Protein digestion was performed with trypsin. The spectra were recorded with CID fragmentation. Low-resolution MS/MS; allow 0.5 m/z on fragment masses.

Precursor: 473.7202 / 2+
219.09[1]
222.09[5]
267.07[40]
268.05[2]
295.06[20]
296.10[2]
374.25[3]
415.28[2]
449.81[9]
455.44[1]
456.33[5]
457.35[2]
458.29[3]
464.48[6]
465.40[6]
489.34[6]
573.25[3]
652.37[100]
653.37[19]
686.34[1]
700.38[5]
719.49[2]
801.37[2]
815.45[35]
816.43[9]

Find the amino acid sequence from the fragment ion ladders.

From precursor m/z 473.7202 and charge 2+, the neutral mass comes to 945.426 Da.

y ions in order from the C-terminus, measured from water plus a proton (19.018):
y? 374.25: +355.23 = a stretch of undetermined residues
y? 489.34: +115.09 = D
y? 652.37: +163.03 = Y
y? 815.45: +163.08 = Y
Beyond the last y ion, up to the whole peptide (MH+): 130.98 = M

Reading the b ions from the N-terminus, with a proton (1.007) as the start:
b2 295.06: +294.05 = a gap (could be F + F, or F + M(+15.99), or M + Y, or M(+15.99) + M(+15.99), in either order)
b3 458.29: +163.23 = Y
b4 573.25: +114.96 = D
b5 686.34: +113.09 = L/I
What is left from the last b ion to MH+ less water: 242.08 = a gap (could be E + L/I, or K/Q + N, in either order)

Result: MYYDL<gap 242.08>, incomplete where a mass is shown. Leu and Ile weigh the same, so both are written L.

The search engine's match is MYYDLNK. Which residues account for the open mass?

Gap 242.08 -> NK (242.138)
Its calculated mass is 945.427 Da, and the precursor gives 945.426.

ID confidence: high, 99%
Peak identities: 267.07 a2, 295.06 b2, 374.25 y3, 458.29 b3, 489.34 y4, 573.25 b4, 652.37 y5, 653.37 y5+i, 686.34 b5, 815.45 y6, 816.43 y6+i